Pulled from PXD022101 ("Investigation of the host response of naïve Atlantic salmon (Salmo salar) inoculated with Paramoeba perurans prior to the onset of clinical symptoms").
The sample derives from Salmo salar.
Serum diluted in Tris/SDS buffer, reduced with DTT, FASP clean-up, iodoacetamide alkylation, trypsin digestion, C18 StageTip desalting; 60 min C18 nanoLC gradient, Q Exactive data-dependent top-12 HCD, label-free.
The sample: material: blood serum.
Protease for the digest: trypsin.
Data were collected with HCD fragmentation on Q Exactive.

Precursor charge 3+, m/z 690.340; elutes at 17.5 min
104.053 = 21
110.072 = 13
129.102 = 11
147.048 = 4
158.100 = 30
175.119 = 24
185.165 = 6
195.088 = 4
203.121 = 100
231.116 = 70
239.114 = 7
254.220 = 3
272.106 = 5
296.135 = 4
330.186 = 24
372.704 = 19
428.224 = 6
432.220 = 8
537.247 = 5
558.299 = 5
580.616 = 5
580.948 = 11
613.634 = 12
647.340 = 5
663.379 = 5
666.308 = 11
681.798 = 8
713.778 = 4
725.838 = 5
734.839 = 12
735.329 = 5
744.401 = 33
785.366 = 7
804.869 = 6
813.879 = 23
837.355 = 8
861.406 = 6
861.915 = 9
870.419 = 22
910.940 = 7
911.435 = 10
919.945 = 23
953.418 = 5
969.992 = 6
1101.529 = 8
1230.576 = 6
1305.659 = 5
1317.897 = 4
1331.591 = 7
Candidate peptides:
  MVVLGTHTEGGNEPSKQER - very high
Modified residues: none
Calculated mass: 2068.0008 Da
Matched intensity: 77%
Bonds covered: 11 of 18
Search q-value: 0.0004
Protein match: Plasminogen (LOC106571394, A0A1S3MAB2)
Observed mass: 2067.998 Da
Termini: one end was not made by the enzyme
Assignments:
104.053 = 21 [imm. M]
110.072 = 13 [imm. H]
129.102 = 11 [?]
147.048 = 4 [?]
158.100 = 30 [?]
175.119 = 24 [y1+]
185.165 = 6 [?]
195.088 = 4 [?]
203.121 = 100 [a2+]
231.116 = 70 [b2+]
239.114 = 7 [int TH]
254.220 = 3 [?]
272.106 = 5 [?]
296.135 = 4 [int GTH]
330.186 = 24 [b3+]
372.704 = 19 [y6++]
428.224 = 6 [y7-H2O++]
432.220 = 8 [y3+]
537.247 = 5 [?]
558.299 = 5 [?]
580.616 = 5 [y16+++]
580.948 = 11 [?]
613.634 = 12 [y17+++]
647.340 = 5 [?]
663.379 = 5 [?]
666.308 = 11 [y12++]
681.798 = 8 [?]
713.778 = 4 [?]
725.838 = 5 [y13-H2O++]
734.839 = 12 [y13++]
735.329 = 5 [?]
744.401 = 33 [y6+]
785.366 = 7 [y14++]
804.869 = 6 [y15-H2O++]
813.879 = 23 [y15++]
837.355 = 8 [?]
861.406 = 6 [y16-H2O++]
861.915 = 9 [y16-H2O++ iso1]
870.419 = 22 [y16++]
910.940 = 7 [y17-H2O++]
911.435 = 10 [y17-NH3++]
919.945 = 23 [y17++]
953.418 = 5 [?]
969.992 = 6 [?]
1101.529 = 8 [y10+]
1230.576 = 6 [y11+]
1305.659 = 5 [?]
1317.897 = 4 [?]
1331.591 = 7 [?]